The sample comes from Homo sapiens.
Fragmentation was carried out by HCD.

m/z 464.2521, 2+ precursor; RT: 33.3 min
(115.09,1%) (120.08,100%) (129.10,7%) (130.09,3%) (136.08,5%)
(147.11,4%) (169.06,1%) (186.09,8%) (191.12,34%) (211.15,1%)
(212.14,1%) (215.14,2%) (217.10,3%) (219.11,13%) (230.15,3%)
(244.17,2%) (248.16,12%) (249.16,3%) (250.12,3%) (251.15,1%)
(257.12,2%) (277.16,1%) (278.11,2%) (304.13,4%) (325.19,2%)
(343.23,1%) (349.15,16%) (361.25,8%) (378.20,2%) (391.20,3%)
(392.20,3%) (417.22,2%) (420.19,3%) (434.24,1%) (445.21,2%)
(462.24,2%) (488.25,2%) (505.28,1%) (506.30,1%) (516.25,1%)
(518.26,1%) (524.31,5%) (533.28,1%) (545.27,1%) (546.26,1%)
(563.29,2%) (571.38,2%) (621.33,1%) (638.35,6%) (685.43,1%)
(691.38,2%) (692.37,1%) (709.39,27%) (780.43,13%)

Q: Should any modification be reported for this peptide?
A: No, there is none to report.

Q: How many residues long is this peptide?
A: The peptide has 8 residues.

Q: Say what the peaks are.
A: {"147.11": "y1 +K", "248.16": "y2 +T", "361.25": "y3 +L", "524.31": "y4 +Y", "638.35": "y5 +N", "709.39": "y6 +A", "780.43": "y7 +A", "219.11": "b2 +FA", "129.10": "y1-H2O", "130.09": "y1-NH3", "230.15": "y2-H2O", "343.23": "y3-H2O", "506.30": "y4-H2O", "621.33": "y5-NH3", "691.38": "y6-H2O", "692.37": "y6-NH3", "191.12": "a2", "186.09": "int. AN", "215.14": "int. LT", "249.16": "int. YL-CO", "250.12": "int. NY-CO", "257.12": "int. AAN", "277.16": "int. YL", "278.11": "int. NY", "349.15": "int. ANY", "378.20": "int. YLT", "391.20": "int. NYL", "420.19": "int. AANY", "462.24": "int. ANYL", "120.08": "imm F", "136.08": "imm Y"}

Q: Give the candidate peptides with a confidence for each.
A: FAANYLTK
Reliability: 99%
Next best: none

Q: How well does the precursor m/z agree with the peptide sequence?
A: theoretical_mz=464.2504; error=+3.7 ppm.

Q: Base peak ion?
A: m/z 120.08 represents imm F, namely the immonium ion of phenylalanine.

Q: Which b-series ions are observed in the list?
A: b2.

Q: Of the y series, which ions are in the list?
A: y1, y2, y3, y4, y5, y6 and y7.